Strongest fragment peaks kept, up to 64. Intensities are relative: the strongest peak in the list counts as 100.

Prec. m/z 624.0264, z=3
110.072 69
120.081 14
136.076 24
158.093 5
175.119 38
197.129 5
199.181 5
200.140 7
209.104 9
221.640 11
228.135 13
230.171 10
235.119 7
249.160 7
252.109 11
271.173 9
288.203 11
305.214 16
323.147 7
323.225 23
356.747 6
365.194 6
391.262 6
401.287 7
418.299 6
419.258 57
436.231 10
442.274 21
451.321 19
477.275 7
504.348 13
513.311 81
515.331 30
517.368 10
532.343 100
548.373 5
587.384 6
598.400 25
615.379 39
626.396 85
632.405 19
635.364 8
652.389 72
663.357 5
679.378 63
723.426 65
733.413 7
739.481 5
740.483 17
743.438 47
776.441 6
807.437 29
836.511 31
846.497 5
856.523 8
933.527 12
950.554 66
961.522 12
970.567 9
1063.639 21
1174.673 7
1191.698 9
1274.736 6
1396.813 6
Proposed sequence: [TMTpro]-NLM[Oxidation]QLNLAHNILR (0.99)
Modified residues: a TMTpro tag on the N-terminus and oxidation on M3; Chemical formula: C75[13C]7H141N23[15N]2O22S; Theoretical neutral mass: 1869.0579 Da; Precursor mass error: -0.3 ppm; Explained intensity: 67%; Bond coverage: 12 of 12; From protein: Prolargin (PRELP, P51888); Stretches of unproven order: none
Fragment ions:
m/z 175.119: y1
m/z 288.203: y2
m/z 401.287: y3
m/z 515.331: y4
m/z 652.389: y5
m/z 723.426: y6
m/z 836.511: y7
m/z 950.554: y8
m/z 1063.639: y9
m/z 1191.698: y10
m/z 419.258: b1
m/z 532.343: b2
m/z 679.378: b3
m/z 807.437: b4
m/z 158.093: y1-NH3
m/z 271.173: y2-NH3
m/z 635.364: y5-NH3
m/z 933.527: y8-NH3
m/z 1174.673: y10-NH3
m/z 1274.736: y11-CH4SO
m/z 615.379: b3-CH4SO
m/z 743.438: b4-CH4SO
m/z 856.523: b5-CH4SO
m/z 970.567: b6-CH4SO
m/z 391.262: a1
m/z 504.348: a2
m/z 200.140: int(LN-CO)
m/z 209.104: int(AH)
m/z 228.135: int(LN)
m/z 252.109: int(HN)
m/z 323.147: int(AHN)
m/z 365.194: int(HNI)
m/z 436.231: int(NLAH)
m/z 110.072: imm H
m/z 305.214: whole tag

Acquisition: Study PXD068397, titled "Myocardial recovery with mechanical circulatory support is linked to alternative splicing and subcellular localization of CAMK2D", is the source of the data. The material is from Homo sapiens. Proteins were digested with trypsin. The peptides were measured on Q Exactive HF-X. Fragment m/z values are singly charged equivalents where a charge could be assigned, and as recorded otherwise.